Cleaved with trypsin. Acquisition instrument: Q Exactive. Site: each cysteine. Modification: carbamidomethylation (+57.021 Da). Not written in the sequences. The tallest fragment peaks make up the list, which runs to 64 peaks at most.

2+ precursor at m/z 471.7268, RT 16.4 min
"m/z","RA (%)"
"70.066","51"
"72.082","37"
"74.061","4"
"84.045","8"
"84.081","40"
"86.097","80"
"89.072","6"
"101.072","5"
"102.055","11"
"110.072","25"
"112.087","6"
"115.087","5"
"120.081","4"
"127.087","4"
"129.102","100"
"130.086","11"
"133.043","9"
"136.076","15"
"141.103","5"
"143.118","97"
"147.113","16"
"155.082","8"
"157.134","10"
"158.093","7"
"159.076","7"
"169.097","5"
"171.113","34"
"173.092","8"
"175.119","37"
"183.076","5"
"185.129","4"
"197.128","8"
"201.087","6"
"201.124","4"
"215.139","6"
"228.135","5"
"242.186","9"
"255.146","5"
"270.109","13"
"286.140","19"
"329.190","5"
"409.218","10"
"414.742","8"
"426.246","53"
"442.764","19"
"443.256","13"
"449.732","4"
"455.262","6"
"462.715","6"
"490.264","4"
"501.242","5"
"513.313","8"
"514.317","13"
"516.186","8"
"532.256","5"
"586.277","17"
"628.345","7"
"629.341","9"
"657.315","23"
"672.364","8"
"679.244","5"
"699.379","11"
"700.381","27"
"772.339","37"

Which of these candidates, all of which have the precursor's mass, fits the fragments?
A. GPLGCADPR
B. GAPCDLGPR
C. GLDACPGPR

Choice C (GLDACPGPR).

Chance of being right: 0.99
Matched peaks: 143.118 -> a2; 86.097 -> L/I immonium; 426.246 -> y4; 70.066 -> P immonium; 772.339 -> y7; 175.119 -> y1; 171.113 -> b2; 657.315 -> y6; 286.140 -> b3; 586.277 -> y5; 409.218 -> y4-NH3; 133.043 -> C(cam) immonium; 155.082 -> int. PG; 158.093 -> y1-NH3; 112.087 -> R-NH3 immonium; 255.146 -> y2-NH3; 329.190 -> y3; 127.087 -> int. PG-CO